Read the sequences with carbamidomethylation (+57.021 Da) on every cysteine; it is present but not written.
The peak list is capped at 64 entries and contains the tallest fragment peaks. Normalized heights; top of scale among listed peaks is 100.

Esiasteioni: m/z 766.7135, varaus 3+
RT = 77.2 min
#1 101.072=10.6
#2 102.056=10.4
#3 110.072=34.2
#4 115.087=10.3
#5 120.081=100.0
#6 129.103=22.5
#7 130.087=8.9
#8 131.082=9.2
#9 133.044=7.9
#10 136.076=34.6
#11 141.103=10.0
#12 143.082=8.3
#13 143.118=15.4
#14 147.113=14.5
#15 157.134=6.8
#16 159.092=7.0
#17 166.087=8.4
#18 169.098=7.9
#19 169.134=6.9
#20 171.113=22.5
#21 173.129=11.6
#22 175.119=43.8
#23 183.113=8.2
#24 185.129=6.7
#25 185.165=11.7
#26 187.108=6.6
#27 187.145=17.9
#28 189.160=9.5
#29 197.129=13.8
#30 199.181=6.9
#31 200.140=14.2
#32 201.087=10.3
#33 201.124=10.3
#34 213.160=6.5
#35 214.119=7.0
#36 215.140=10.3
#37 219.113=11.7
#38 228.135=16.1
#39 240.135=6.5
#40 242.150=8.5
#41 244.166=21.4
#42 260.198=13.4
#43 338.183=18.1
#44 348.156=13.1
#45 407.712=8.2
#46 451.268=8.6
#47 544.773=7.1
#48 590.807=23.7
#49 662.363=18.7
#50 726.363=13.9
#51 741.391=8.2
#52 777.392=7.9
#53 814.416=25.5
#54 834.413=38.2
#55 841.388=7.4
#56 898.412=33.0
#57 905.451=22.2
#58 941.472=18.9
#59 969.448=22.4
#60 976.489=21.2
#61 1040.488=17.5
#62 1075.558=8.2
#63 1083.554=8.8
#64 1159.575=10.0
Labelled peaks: 101.072 [imm. Q], 102.056 [imm. E], 120.081 [imm. F], 136.076 [imm. Y], 175.119 [y1], 242.150 [internal AVA], 338.183 [y2], 348.156 [internal AEF], 451.268 [y3], 544.773 [b9^2], 662.363 [y5-CH4SO], 726.363 [y5], 741.391 [b6], 777.392 [y6-CH4SO], 834.413 [y7-CH4SO], 841.388 [y6], 898.412 [y7], 905.451 [y8-CH4SO], 941.472 [b8], 969.448 [y8], 976.489 [y9-CH4SO], 1040.488 [y9], 1075.558 [y10-CH4SO], 1159.575 [b10]
Peptide: GK[GG]DVNLAEFAVAAGDQM[Oxidation]LYR
Posterior probability: 99%
Modifications: a diglycine remnant of ubiquitin on K2 and oxidation on M17
Explained intensity: 51%
Backbone bonds with an ion: 12 of 19
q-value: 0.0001
Protein: Matrix remodeling-associated protein 8 (MXRA8, Q9BRK3)
Neutral mass: 2297.119 Da
Residues the ladder does not order: G1-L6, A7-E8, Q16-M17

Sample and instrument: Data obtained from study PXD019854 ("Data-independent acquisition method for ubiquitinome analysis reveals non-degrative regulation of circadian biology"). Sample species: Homo sapiens. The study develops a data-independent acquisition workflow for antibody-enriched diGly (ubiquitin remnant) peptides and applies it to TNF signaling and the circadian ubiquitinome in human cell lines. Sample details: strain: U2OS; material: cells; treatment: MG132 (proteasome inhibitor); dose: 10 µM; time: 4 h; medium: DMEM with 10% fetal bovine serum; extract: diGly (K-ε-GG) antibody enrichment; fraction: pool P1. Digested with trypsin. The instrument in this experiment was Q Exactive; ions were fragmented by HCD.